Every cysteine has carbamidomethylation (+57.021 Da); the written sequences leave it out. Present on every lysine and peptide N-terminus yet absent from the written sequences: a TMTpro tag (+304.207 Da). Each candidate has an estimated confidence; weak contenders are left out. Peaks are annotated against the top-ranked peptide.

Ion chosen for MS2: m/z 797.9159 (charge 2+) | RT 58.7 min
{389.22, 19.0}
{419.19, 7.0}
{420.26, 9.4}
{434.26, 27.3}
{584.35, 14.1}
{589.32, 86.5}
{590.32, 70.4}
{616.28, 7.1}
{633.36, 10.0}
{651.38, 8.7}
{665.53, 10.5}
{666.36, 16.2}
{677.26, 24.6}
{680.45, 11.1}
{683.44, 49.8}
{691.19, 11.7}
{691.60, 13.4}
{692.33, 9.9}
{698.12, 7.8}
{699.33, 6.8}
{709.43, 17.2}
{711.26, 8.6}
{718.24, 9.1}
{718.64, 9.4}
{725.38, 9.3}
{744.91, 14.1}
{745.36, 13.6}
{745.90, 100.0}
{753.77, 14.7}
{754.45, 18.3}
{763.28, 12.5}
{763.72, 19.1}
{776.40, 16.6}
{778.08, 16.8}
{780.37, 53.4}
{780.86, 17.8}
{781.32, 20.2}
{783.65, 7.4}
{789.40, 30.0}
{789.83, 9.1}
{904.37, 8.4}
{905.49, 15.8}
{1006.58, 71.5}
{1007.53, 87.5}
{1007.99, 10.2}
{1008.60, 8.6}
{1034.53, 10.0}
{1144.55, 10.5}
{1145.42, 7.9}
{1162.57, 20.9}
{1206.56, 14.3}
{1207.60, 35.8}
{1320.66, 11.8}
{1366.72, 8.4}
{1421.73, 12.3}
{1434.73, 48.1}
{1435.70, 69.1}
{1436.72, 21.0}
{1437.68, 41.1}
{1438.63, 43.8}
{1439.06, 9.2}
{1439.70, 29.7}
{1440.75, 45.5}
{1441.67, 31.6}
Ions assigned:
589.32 y5
1006.58 b6
434.26 b1
389.22 y3
1206.56 b8
691.60 b3
1144.55 y10-NH3
904.37 y8
1145.42 y10-NH3+i
ID: EQESLDAELTR - good
Modified residues: only the fixed ones
Calculated monoisotopic mass: 1593.8171 Da
Mass error: +0.1 ppm
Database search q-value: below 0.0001
Protein match: Nuclease SbcCD subunit C (KY5_0430c, A0A291Q1S1)
Residues: 710-720
Protein's organism: Streptomyces formicae
Precursor neutral mass: 1593.817 Da
Residues the ladder does not order: Q2-E3, S4-D6, A7-E8, L9-R11

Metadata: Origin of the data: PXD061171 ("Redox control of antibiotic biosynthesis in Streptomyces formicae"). Species of origin: Streptomyces formicae. Conditions of this sample: material: whole-cell biomass; medium: SFM agar; time: 5 days growth. Cleavage enzyme: trypsin. Data were collected with CID fragmentation on Orbitrap Eclipse. Low-resolution MS/MS; allow 0.5 m/z on fragment masses.